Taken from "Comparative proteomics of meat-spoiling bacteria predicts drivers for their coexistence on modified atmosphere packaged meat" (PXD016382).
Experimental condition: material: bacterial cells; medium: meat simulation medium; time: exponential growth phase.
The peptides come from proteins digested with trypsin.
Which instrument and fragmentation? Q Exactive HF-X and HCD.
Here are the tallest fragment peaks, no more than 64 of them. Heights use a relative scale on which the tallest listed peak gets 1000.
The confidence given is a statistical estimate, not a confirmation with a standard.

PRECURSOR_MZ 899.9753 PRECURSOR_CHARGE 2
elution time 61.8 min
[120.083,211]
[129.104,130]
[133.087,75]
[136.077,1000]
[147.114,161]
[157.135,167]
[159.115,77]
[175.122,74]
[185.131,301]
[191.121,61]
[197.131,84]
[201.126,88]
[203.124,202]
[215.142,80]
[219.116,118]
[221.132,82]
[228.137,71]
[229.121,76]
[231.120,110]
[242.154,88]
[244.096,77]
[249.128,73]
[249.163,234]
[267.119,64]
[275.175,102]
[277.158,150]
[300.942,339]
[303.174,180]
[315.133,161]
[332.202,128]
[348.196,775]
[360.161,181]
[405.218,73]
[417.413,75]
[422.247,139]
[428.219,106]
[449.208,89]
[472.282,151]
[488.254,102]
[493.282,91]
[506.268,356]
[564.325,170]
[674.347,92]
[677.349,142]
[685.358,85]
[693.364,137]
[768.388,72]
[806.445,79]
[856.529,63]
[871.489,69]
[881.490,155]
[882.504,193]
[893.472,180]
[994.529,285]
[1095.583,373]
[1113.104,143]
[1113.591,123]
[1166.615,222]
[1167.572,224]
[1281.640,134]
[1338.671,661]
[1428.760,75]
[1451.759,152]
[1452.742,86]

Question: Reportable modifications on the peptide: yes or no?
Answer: No modification to report.

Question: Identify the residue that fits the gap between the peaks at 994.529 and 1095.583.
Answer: A gap of 101.054 fits threonine (T), residue mass 101.048.

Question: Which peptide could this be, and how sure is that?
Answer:
1. ALYLGDATTSIEAAFGAK [0.99]

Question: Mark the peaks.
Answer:
136.077: Y immonium
348.196: b3+
1338.671: y14+
1095.583: y11+
185.131: b2+
994.529: y10+
249.163: LY-CO internal
1166.615: y12+
120.083: F immonium
893.472: y9+
564.325: y6+
157.135: a2+
147.114: y1+
1451.759: y15+
277.158: LY internal
422.247: y4+
693.364: y7+
1281.640: y13+
129.104: y1-H2O+
219.116: AF internal
275.175: y3+
493.282: y5+
449.208: YLGD internal
201.126: y2-NH3+
806.445: y8+
244.096: GDA internal
405.218: y4-NH3+
191.121: AF-CO internal

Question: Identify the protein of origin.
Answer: inorganic diphosphatase (C122C_0319, A0A9Q3XUY3, Leuconostoc gasicomitatum), residues 258 to 275.

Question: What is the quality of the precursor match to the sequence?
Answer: theoretical_mz=899.9647; error=+11.8 ppm.

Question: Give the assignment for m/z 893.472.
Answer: mz=893.472; ion=y9+; description=the last 9 residues (SIEAAFGAK), charge 1+

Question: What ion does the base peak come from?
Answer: The annotation at m/z 136.077 is Y immonium, which stands for the immonium ion of tyrosine.